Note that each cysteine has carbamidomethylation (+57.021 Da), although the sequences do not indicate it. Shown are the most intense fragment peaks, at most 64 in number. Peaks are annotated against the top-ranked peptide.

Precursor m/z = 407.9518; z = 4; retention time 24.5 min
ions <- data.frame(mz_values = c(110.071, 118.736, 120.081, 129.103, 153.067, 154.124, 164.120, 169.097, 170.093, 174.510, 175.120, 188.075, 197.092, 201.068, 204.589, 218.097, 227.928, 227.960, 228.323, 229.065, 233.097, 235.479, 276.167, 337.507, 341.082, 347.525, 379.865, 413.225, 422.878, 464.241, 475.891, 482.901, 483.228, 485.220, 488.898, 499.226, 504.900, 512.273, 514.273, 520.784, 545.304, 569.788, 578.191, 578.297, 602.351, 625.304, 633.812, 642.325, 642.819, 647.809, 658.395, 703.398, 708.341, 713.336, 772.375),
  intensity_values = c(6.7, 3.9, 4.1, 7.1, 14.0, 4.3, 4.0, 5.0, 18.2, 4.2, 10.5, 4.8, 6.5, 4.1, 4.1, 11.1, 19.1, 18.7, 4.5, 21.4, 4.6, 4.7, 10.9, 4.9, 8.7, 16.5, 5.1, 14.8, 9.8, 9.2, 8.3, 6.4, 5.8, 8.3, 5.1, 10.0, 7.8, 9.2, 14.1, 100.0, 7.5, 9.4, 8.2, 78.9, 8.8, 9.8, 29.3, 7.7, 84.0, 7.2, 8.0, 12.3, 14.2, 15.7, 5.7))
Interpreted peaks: 175.120 y_1 +R, 276.167 y_2 +T, 413.225 y_3 +H, 514.273 y_4 +T, 464.241 y_7²⁺ +REQ, 520.784 y_8²⁺ +L, 347.525 y_8³⁺, 578.297 y_9²⁺ +D, 642.819 y_10²⁺ +E, 708.341 y_11²⁺ +M, 625.304 y_5-NH3, 512.273 y_8-NH3²⁺, 569.788 y_9-NH3²⁺, 633.812 y_10-H2O²⁺, 197.092 b_2-NH3, 110.071 immonium H
What it could be: {"VNMEDLREQTHTR": 0.99}
Elemental formula: C65H109N23O24S; Theoretical neutral mass: 1627.7737 Da; Share of listed intensity explained: 57%; Observed mass: 1627.778 Da; Residues the ladder does not order: V1-N2, R7-Q9

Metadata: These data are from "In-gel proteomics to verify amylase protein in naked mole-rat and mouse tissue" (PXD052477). Species listed for the study: Mus musculus and Heterocephalus glaber. The sample: extract: in-gel tryptic digest. The peptides come from proteins digested with trypsin. The instrument in this experiment was Orbitrap Exploris 480; ions were fragmented by HCD.